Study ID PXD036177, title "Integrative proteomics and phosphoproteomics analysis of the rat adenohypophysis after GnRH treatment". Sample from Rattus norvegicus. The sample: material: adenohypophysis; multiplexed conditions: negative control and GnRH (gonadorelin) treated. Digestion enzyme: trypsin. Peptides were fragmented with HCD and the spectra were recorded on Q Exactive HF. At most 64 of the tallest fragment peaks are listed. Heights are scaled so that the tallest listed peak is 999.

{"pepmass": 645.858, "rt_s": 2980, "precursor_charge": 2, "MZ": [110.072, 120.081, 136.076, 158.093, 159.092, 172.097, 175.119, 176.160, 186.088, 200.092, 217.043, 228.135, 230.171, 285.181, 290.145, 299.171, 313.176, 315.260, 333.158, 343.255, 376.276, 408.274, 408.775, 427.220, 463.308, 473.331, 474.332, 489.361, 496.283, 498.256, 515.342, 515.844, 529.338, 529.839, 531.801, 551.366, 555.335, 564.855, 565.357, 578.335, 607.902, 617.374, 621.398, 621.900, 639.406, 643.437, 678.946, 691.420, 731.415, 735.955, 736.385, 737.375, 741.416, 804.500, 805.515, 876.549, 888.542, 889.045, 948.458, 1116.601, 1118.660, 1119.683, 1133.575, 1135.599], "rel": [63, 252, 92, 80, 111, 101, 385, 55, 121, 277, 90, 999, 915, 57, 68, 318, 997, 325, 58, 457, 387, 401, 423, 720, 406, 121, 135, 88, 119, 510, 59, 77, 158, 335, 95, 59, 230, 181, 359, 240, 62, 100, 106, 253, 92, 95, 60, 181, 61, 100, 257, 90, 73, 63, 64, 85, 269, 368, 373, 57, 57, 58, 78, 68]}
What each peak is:
ion	m/z
imm(F)	120.081
y1-NH3	158.093
imm(W)	159.092
y1	175.119
cleaved tag	230.171
y2	290.145
a1	315.260
b1	343.255
b3	555.335
y5	736.385
b4	741.416
y7	948.458
b7	1116.601
Proposed sequence: [TMT6plex]-IPDWFLDR
Confidence in the match: near certain, 99%
Also possible: none found
Chemical formula: C59[13C]4H92N13[15N]O15; Theoretical neutral mass: 1289.6971 Da; Backbone bonds with an ion: 5 of 7; Taxon: Rattus norvegicus; Observed mass: 1289.701 Da; Order not shown by the fragments: P2-D3, F5-L6